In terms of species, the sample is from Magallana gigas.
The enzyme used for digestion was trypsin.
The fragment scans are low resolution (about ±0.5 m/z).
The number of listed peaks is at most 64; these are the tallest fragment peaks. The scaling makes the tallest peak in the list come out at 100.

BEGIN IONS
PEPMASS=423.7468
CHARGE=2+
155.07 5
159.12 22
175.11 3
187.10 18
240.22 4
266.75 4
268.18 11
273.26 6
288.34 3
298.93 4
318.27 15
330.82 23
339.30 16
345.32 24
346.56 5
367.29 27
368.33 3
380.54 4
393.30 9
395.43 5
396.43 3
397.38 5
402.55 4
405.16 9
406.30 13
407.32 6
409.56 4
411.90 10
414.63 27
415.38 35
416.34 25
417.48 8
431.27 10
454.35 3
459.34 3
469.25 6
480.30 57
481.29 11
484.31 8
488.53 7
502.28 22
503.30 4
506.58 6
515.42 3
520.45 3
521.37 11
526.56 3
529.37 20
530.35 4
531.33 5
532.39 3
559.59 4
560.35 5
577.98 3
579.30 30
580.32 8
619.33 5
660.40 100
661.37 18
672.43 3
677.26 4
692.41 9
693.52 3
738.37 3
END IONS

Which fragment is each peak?
y(1) 175.11, y(2) 288.34, y(3) 345.32, y(5) 529.37, y(6) 660.40, y(6)^2 330.82, b(2) 187.10, b(3) 318.27, b(4) 431.27, b(5) 502.28, b(7) 672.43, b(5)-H2O 484.31, a(2) 159.12, a(6) 531.33, p-H2O^2 414.63, b(5) 13C 503.30, y(5) 13C 530.35, y(6) 13C 661.37

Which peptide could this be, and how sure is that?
{"SVMLAGLR": "99%"}

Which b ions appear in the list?
b2, b3, b4, b5 and b7.